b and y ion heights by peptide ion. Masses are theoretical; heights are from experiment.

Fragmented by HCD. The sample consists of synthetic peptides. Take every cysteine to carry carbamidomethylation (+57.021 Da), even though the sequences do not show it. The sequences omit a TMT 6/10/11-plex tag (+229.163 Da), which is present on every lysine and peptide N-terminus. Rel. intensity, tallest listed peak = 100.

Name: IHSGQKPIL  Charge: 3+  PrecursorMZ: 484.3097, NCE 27
240.660; 4 (b2++)
245.186; 3 (y2)
284.176; 4 (b3++)
312.687; 4 (b4++)
342.239; 29 (y3)
343.254; 7 (b1)
376.716; 11 (b5++)
480.313; 9 (b2)
554.837; 9 (y8++)
555.345; 100 (b6++)
567.345; 1 (b3)
624.367; 2 (b4)
699.497; 5 (y4)
752.425; 1 (b5)
884.577; 1 (y6)

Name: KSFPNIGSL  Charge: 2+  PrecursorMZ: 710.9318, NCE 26
132.102; 2 (y1)
219.134; 6 (y2)
276.155; 3 (y3)
389.239; 3 (y4)
459.794; 4 (b4++)
516.816; 71 (b5++)
573.358; 100 (b6++)
600.335; 20 (y6)
601.869; 70 (b7++)
645.385; 88 (b8++)
674.460; 7 (b2)
747.404; 3 (y7)
821.529; 24 (b3)
1032.624; 10 (b5)
1145.708; 4 (b6)
1202.730; 2 (b7)

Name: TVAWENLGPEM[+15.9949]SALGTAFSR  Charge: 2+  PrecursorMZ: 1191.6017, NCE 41
175.119; 22 (y1)
262.151; 6 (y2)
331.218; 95 (b1)
409.219; 8 (y3)
430.286; 86 (b2)
480.257; 15 (y4)
501.323; 100 (b3)
581.304; 5 (y5)
638.326; 19 (y6)
687.403; 26 (b4)
751.410; 7 (y7)
816.445; 35 (b5)
822.447; 22 (y8)
909.479; 11 (y9)
930.488; 34 (b6)
1043.572; 9 (b7)
1100.594; 9 (b8)

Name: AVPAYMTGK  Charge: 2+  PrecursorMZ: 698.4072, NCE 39
301.207; 100 (b1)
376.276; 9 (y1)
400.276; 69 (b2)
433.297; 19 (y2)
497.328; 3 (b3)
498.773; 2 (y7++)
534.345; 26 (y3)
548.307; 1 (y8++)
568.366; 8 (b4)
665.385; 18 (y4)
731.429; 8 (b5)
828.449; 15 (y5)
862.469; 5 (b6)
899.486; 9 (y6)
963.517; 3 (b7)
996.539; 77 (y7)
1095.607; 7 (y8)

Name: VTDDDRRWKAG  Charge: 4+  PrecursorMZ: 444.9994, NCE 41
147.076; 22 (y2)
329.239; 79 (b1)
334.877; 71 (y6+++)
373.219; 79 (y7+++)
411.561; 23 (y8+++)
423.761; 29 (y5++)
430.286; 30 (b2)
466.238; 8 (b6++)
483.586; 6 (y10+++)
501.812; 14 (y6++)
504.334; 31 (y3)
545.313; 93 (b3)
637.328; 15 (b8++)
660.340; 100 (b4)
690.414; 28 (y4)
724.876; 5 (y10++)
775.367; 26 (b5)

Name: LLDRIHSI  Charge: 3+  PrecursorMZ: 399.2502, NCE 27
110.071; 42 (imm H)
132.102; 11 (y1)
219.134; 34 (y2)
356.193; 3 (y3)
364.237; 100 (b4++)
420.779; 58 (b5++)
469.277; 3 (y4)
489.308; 86 (b6++)
532.824; 26 (b7++)
727.466; 14 (b4)
840.550; 13 (b5)

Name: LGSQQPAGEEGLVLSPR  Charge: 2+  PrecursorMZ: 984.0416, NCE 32
175.119; 9 (y1)
272.172; 25 (y2)
343.254; 51 (b1)
359.204; 22 (y3)
400.276; 21 (b2)
472.288; 14 (y4)
487.308; 25 (b3)
571.356; 10 (y5)
612.833; 2 (y12++)
615.366; 47 (b4)
684.440; 3 (y6)
741.462; 30 (y7)
743.425; 100 (b5)
840.478; 3 (b6)
870.504; 17 (y8)
911.515; 13 (b7)
968.536; 4 (b8)
999.547; 2 (y9)
1056.568; 10 (y10)
1097.579; 10 (b9)
1127.605; 5 (y11)
1224.658; 58 (y12)
1226.621; 16 (b10)
1283.643; 6 (b11)
1352.717; 9 (y13)
1396.727; 7 (b12)
1480.775; 4 (y14)
1495.795; 6 (b13)
1567.807; 5 (y15)
1608.879; 5 (b14)
1624.829; 14 (y16)
1695.911; 3 (b15)
1792.964; 2 (b16)

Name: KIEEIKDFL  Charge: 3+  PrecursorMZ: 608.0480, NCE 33
294.218; 56 (b1++)
350.760; 44 (b2++)
415.281; 100 (b3++)
479.802; 100 (b4++)
536.344; 44 (b5++)
714.973; 11 (b6++)
751.455; 33 (y4)
772.487; 11 (b7++)
864.539; 22 (y5)
993.582; 33 (y6)
1122.624; 22 (y7)
1235.708; 11 (y8)

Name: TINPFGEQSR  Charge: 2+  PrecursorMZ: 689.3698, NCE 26
175.119; 41 (y1)
331.218; 70 (b1)
390.210; 56 (y3)
444.302; 62 (b2)
558.345; 100 (b3)
576.274; 18 (y5)
802.466; 35 (b5)
820.395; 87 (y7)
859.488; 20 (b6)
934.438; 74 (y8)
988.530; 69 (b7)
1047.522; 59 (y9)
1116.589; 30 (b8)
1203.621; 30 (b9)

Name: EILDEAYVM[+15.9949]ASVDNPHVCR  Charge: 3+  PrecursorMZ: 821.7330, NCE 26
175.119; 18 (y1)
335.150; 37 (y2)
391.690; 20 (y6++)
434.218; 14 (y3)
498.738; 13 (y8++)
577.772; 16 (y10++)
651.290; 34 (y11++)
668.330; 68 (y5)
700.408; 21 (b4)
700.824; 24 (y12++)
782.373; 37 (y6)
829.450; 16 (b5)
897.400; 67 (y7)
900.488; 100 (b6)
996.468; 30 (y8)
1063.551; 79 (b7)
1083.500; 38 (y9)
1154.537; 50 (y10)
1162.619; 38 (b8)
1301.573; 24 (y11)

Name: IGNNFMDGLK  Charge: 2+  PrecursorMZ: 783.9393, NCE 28
343.254; 23 (b1)
376.276; 19 (y1)
400.276; 6 (b2)
514.319; 6 (b3)
546.381; 100 (y3)
628.362; 7 (b4)
661.408; 5 (y4)
792.449; 7 (y5)
906.471; 6 (b6)
939.517; 8 (y6)
1021.497; 72 (b7)
1053.560; 4 (y7)
1078.519; 3 (b8)
1167.603; 3 (y8)
1191.603; 9 (b9)
1224.624; 20 (y9)